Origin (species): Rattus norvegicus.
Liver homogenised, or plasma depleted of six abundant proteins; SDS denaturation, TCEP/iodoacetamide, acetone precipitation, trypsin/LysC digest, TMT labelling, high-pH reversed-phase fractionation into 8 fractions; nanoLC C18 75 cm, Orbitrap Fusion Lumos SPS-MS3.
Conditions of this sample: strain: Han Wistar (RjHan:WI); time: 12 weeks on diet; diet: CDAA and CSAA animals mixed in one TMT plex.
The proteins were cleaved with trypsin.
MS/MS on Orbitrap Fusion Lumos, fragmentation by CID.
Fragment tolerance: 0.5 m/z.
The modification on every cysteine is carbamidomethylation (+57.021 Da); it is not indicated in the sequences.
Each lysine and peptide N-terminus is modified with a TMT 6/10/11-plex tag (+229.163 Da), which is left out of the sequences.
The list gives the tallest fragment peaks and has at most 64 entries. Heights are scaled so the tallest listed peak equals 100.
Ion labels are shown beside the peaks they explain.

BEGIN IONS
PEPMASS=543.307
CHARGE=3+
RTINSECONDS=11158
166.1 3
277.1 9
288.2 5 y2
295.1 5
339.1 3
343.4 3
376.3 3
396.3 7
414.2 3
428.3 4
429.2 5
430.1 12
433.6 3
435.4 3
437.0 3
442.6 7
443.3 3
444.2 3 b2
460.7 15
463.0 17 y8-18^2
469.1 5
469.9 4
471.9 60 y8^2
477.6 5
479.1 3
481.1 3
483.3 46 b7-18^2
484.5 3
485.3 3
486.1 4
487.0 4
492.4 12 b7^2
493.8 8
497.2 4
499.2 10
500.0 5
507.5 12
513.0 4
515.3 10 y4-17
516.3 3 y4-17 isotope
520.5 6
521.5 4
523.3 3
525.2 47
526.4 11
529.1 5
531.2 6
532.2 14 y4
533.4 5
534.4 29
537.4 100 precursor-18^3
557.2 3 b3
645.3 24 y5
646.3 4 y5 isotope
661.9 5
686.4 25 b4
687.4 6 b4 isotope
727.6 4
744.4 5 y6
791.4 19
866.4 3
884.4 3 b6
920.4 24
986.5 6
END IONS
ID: VDLEPTVIDEIR, 0.99
Mods: only the fixed ones; Formula: C69[13C]4H123N16[15N]O24; Calculated mass: 1626.9031 Da; Explained intensity: 50%; Bonds covered: 7 of 11; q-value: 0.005; Measured neutral mass: 1626.899 Da; Specificity: one end was not made by the enzyme